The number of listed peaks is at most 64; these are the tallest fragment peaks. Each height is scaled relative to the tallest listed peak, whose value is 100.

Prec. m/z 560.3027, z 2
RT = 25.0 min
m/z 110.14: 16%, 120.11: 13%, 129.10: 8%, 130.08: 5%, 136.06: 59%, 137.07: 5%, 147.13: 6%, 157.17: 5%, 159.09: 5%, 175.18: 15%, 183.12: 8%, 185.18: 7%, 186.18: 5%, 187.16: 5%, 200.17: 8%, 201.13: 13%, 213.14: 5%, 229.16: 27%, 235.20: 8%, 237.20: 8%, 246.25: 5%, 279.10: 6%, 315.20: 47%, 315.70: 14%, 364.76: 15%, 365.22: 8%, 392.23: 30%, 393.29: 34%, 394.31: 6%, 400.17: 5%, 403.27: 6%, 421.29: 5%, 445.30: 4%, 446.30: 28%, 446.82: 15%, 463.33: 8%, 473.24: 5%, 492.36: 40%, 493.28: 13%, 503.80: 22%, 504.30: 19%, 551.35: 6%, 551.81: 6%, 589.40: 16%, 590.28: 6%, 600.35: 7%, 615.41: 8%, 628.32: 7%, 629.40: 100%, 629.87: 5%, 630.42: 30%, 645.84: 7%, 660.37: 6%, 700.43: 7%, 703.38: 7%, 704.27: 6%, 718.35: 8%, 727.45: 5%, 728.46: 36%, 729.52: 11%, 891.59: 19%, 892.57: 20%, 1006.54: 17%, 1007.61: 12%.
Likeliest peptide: LDYVHVFAR
How sure: 0.99
Lower-ranked matches: none
PTMs: none | Chemical formula: C53H78N14O13 | Theoretical neutral mass: 1118.5873 Da | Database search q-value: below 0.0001 | Organism: Nitrosopumilus maritimus | Precursor neutral mass: 1118.591 Da
Matched peaks: [(110.14, "Imm-H"), (120.11, "Imm-F"), (136.06, "Imm-Y"), (157.17, "y1-H2O"), (175.18, "y1"), (201.13, "a2"), (229.16, "b2"), (246.25, "y2"), (315.20, "y5²⁺"), (392.23, "b3"), (393.29, "y3"), (394.31, "y3 iso1"), (446.30, "y7²⁺"), (463.33, "a4"), (473.24, "b4-H2O"), (492.36, "y4"), (493.28, "y4 iso1"), (503.80, "y8²⁺"), (551.35, "precursor-H2O²⁺"), (600.35, "a5"), (628.32, "b5"), (629.40, "y5"), (727.45, "b6"), (728.46, "y6"), (729.52, "y6 iso1"), (891.59, "y7"), (1006.54, "y8"), (1007.61, "y8 iso1")]

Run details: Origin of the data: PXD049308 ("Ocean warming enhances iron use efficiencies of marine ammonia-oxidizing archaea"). Taxonomy: Nitrosopumilus maritimus SCM1. Sample conditions: strain: SCM1; material: whole cells; medium: trace metal clean medium with 1 mM ammonia. Protein cleavage by trypsin. Instrument: Orbitrap Fusion. The fragment scans are low resolution (about ±0.5 m/z).